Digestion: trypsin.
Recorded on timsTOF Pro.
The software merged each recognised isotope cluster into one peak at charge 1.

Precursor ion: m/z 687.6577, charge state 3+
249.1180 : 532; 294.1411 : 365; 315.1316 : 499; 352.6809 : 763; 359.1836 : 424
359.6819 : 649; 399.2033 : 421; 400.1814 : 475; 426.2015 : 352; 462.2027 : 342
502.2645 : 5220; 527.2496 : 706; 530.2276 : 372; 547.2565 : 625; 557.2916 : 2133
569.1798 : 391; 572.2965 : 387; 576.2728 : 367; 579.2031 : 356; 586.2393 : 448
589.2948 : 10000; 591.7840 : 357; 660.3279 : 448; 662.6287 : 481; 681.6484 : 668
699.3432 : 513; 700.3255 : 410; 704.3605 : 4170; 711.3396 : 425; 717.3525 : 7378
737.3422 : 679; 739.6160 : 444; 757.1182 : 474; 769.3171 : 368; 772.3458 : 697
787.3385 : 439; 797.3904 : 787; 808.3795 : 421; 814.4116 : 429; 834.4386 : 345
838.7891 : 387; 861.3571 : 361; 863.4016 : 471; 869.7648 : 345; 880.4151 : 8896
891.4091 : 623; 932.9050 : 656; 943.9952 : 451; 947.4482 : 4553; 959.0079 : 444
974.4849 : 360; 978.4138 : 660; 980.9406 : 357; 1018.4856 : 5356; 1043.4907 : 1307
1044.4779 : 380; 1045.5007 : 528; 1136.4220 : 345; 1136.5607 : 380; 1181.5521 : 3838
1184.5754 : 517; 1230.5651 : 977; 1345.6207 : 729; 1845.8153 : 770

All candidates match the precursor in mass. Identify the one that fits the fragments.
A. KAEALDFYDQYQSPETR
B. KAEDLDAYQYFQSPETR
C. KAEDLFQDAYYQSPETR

Option C, KAEDLFQDAYYQSPETR.

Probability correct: 0.99
Fragment ions: [(589.2948, "y5+"), (880.4151, "y7+"), (717.3525, "y6+"), (1018.4856, "b9+"), (502.2645, "y4+"), (947.4482, "b8+"), (704.3605, "b6+"), (1181.5521, "b10+"), (557.2916, "b5+"), (1043.4907, "y8+"), (352.6809, "b6++"), (681.6484, "p-H2O+++"), (699.3432, "y6-H2O+"), (315.1316, "internal-QDA"), (863.4016, "y7-NH3+"), (814.4116, "b7-H2O+"), (359.1836, "y6++"), (700.3255, "y6-NH3+"), (426.2015, "b4-H2O+"), (462.2027, "internal-FQDA")]